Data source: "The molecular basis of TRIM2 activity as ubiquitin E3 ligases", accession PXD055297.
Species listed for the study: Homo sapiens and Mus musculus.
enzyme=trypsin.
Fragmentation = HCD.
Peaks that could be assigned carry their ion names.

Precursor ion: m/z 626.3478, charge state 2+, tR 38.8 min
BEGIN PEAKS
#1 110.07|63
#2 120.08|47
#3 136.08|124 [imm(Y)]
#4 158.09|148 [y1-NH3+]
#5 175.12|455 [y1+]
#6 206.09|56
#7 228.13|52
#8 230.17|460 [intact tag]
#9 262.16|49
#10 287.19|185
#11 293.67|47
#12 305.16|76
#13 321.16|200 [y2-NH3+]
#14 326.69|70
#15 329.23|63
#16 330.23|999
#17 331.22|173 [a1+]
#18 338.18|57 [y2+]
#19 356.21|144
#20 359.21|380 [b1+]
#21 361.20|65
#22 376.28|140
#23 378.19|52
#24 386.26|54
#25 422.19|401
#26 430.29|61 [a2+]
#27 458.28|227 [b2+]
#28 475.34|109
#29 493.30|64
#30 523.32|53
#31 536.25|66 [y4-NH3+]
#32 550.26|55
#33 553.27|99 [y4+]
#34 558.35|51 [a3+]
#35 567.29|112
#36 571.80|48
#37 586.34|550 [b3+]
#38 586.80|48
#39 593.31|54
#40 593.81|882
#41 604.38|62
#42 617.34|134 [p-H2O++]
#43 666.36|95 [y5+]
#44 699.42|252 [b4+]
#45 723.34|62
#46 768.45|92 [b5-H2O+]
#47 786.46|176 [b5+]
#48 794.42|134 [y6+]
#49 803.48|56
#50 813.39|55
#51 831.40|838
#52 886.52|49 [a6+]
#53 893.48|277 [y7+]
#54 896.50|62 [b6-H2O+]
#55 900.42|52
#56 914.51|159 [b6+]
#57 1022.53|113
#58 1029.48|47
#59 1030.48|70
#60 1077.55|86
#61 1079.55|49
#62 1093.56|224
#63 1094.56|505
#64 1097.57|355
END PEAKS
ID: (+229.16)-EVQISQYR - almost certain, 99%
Elemental formula: C52[13C]4H91N14[15N]O17; Theoretical neutral mass: 1250.6822 Da; Bond coverage: 7 of 7; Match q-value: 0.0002